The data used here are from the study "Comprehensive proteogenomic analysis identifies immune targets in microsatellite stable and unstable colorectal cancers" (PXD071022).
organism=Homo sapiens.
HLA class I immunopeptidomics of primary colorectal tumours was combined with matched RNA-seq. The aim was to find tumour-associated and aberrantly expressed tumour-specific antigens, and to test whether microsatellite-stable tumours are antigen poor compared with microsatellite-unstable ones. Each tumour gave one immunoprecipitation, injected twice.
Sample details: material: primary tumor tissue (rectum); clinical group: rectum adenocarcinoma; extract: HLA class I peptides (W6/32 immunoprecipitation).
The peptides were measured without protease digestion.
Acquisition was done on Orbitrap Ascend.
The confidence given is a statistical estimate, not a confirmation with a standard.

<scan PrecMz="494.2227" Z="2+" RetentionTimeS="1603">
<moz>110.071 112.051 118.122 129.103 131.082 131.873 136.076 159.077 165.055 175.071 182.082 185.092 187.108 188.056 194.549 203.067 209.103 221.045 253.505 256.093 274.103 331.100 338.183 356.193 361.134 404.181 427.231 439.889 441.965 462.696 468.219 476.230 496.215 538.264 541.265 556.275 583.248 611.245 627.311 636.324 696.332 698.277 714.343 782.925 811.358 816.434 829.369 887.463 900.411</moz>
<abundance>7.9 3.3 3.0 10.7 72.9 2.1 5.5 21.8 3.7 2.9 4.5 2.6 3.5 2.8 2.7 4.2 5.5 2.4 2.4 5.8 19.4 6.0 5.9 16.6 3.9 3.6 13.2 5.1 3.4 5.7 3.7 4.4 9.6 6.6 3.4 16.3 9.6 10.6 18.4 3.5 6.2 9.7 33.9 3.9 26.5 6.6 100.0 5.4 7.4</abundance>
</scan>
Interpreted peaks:
mz,ion
356.193,y3
427.231,y4
556.275,y5
627.311,y6
714.343,y7
829.369,y8
900.411,y9
159.077,b2
274.103,b3
361.134,b4
338.183,y3-H2O
538.264,y5-H2O
696.332,y7-H2O
811.358,y8-H2O
256.093,b3-H2O
131.082,a2
175.071,DS-CO internal
203.067,DS internal
209.103,AH internal
110.071,immonium H
Match: SADSAEAHSL, almost certain, 99%
PTMs: none
Elemental formula: C39H62N12O18
Calculated mass: 986.4305 Da
Precursor mass error: +0.3 ppm
Explained intensity: 73%
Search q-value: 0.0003